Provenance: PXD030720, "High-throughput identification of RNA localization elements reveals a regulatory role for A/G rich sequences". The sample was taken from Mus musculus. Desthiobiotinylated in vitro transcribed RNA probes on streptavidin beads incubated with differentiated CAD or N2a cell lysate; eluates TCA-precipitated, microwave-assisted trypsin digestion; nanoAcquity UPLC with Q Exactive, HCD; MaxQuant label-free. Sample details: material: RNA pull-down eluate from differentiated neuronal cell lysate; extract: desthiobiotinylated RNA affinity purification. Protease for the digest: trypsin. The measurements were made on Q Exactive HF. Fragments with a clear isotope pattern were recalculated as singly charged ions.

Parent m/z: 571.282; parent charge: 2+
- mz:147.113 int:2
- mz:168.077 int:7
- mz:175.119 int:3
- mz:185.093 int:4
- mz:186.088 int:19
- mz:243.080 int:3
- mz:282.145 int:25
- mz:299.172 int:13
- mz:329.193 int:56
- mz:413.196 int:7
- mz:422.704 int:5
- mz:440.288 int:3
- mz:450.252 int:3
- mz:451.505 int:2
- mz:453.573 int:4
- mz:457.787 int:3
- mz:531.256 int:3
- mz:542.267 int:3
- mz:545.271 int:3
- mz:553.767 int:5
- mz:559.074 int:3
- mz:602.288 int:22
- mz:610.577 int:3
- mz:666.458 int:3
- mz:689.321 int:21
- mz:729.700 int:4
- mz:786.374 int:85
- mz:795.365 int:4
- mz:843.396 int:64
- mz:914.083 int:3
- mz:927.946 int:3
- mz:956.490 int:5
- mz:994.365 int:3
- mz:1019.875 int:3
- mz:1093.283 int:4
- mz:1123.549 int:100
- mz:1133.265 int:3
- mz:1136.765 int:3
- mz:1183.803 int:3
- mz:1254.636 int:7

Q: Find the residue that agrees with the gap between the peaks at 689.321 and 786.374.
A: gap=97.053; residue=proline (P); residue mass=97.053

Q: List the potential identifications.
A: QGLGPSGTDGPR (prob. 99%)

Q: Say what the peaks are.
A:
m/z 175.119: y1
m/z 329.193: y3
m/z 545.271: y5
m/z 602.288: y6
m/z 689.321: y7
m/z 786.374: y8
m/z 843.396: y9
m/z 186.088: b2
m/z 299.172: b3
m/z 413.196: y9-H2O++
m/z 168.077: b2-H2O
m/z 282.145: b3-NH3
m/z 795.365: b9-H2O
m/z 185.093: PS internal